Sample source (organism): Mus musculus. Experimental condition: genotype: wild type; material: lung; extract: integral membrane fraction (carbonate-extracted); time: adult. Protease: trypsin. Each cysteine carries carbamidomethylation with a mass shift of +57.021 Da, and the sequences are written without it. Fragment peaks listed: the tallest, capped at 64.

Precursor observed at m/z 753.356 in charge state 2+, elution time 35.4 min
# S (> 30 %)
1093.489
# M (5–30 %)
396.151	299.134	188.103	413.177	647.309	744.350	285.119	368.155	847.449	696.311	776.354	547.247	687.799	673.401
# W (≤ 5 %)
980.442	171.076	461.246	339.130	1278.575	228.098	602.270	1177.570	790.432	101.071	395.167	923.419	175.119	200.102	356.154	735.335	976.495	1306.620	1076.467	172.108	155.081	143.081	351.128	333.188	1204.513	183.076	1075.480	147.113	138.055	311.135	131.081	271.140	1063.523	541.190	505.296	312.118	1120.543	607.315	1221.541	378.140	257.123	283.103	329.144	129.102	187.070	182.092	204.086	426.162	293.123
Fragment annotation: y1 +K = 147.113 | y5 = 505.296 | y8 +PST = 790.432 | y9 +G = 847.449 | y10 +E = 976.495 | y11 +S = 1063.523 | y12 +G = 1120.543 | y13 +G = 1177.570 | y14 +E = 1306.620 | b2 +QA = 200.102 | b3 +E = 329.144 | y1-18 = 129.102 | b2-18 = 182.092 | b2-17 = 183.076 | b3-18 = 311.135 | b3-17 = 312.118 | b4-18 = 368.155 | b5-17 = 426.162 | a1 = 101.071 | a2 = 172.108 | prec-18^2+ = 744.350
Interpretation: QAEGGSEGPSTSGTLK (0.99)
Elemental formula: C60H100N18O27 | Calculated mass: 1504.7005 Da | Bonds covered: 9 of 15 | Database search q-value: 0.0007 | Species: Mus musculus | Termini: one end was not made by the enzyme